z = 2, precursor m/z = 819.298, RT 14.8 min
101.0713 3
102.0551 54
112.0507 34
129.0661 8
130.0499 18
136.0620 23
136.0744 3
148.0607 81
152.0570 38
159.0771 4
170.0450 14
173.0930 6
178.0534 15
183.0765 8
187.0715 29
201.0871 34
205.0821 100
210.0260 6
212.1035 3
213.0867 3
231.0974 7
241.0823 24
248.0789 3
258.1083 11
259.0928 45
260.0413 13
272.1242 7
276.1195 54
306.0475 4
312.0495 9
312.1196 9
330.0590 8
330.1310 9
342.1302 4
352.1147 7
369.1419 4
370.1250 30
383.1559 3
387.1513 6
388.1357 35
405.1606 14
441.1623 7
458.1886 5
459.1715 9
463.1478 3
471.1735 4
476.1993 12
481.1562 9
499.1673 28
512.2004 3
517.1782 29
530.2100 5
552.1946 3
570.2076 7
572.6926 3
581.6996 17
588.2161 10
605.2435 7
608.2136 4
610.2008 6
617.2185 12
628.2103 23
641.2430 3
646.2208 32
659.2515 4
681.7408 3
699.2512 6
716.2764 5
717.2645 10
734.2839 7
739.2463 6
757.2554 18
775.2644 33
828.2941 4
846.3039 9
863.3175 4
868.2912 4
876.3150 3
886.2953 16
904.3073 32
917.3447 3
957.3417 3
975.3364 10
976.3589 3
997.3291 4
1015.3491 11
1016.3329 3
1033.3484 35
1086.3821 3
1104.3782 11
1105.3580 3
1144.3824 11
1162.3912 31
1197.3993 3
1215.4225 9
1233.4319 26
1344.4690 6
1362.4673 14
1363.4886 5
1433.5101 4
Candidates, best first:
#1 EEEEEEEEEAEAGE (almost certain)
PTMs: none
Backbone bonds with an ion: 12 of 13
From protein: Chromogranin-A (CHGA, P10645)
Protein positions: 228-241
Protein's organism: Homo sapiens
Measured neutral mass: 1636.581 Da
Termini: one end was not made by the enzyme
Identified fragments:
101.0713,internal AG-CO
102.0551,a1
129.0661,internal AG
130.0499,y1-H2O
148.0607,y1
173.0930,internal EA-CO
183.0765,internal EA-H2O
187.0715,y2-H2O
201.0871,internal EA
205.0821,y2
231.0974,a2
241.0823,b2-H2O
258.1083,y3-H2O
259.0928,b2
272.1242,internal AEA
276.1195,y3
312.1196,internal EEA-H2O
330.1310,internal EEA
370.1250,b3-H2O
387.1513,y4-H2O
388.1357,b3
405.1606,y4
458.1886,y5-H2O
459.1715,internal EEEA
476.1993,y5
499.1673,b4-H2O
517.1782,b4
605.2435,y6
628.2103,b5-H2O
646.2208,b5
716.2764,y7-H2O
734.2839,y7
757.2554,b6-H2O
775.2644,b6
876.3150,a7
886.2953,b7-H2O
904.3073,b7
1033.3484,b8
1144.3824,b9-H2O
1162.3912,b9
1215.4225,b10-H2O
1233.4319,b10
1344.4690,b11-H2O
1362.4673,b11
1433.5101,b12

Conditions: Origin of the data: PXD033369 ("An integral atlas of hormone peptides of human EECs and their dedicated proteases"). organism=Homo sapiens. Experimental condition: genotype: wild type. The peptides result from digestion with trypsin. Measurements were performed with Orbitrap Exploris 480 as the instrument.